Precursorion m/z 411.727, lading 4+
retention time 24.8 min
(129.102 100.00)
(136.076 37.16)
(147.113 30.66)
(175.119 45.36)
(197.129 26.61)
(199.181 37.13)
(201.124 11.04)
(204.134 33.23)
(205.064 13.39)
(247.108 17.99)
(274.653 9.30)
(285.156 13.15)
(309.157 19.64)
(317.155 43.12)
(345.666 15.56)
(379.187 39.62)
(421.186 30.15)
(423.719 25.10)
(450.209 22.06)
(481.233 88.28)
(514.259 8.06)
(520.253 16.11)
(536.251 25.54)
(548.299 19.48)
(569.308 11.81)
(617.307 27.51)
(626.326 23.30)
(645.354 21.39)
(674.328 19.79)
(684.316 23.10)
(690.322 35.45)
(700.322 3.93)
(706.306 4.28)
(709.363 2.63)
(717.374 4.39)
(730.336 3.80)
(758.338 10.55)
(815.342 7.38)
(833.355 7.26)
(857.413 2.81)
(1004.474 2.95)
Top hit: IIPSTKEETPSKEGK 90%
Modifications: none
Chemical formula: C71H122N18O26
Theoretical neutral mass: 1642.8778 Da
Share of listed intensity explained: 27%
Cleavages seen: 6 of 14
From protein: MAGUK p55 subfamily member 7 (Mpp7, Q8BVD5)
Position in protein: 216-230
Precursor neutral mass: 1642.879 Da
Stretches of unproven order: P3-K6, E7-T9, S11-E13
Peak identities: 147.113 is y1, 204.134 is y2, 548.299 is y5, 274.653 is y5++, 645.354 is y6, 1004.474 is y9, 709.363 is y13++, 129.102 is y1-H2O, 199.181 is a2

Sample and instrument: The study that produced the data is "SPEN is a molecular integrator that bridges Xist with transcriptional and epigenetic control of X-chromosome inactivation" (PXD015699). The material is from Mus musculus. Conditions of this sample: material: nuclear extract; extract: GFP-trap immunoprecipitate. Digest: trypsin. Fragment spectra were generated by HCD and measured on Q Exactive HF-X.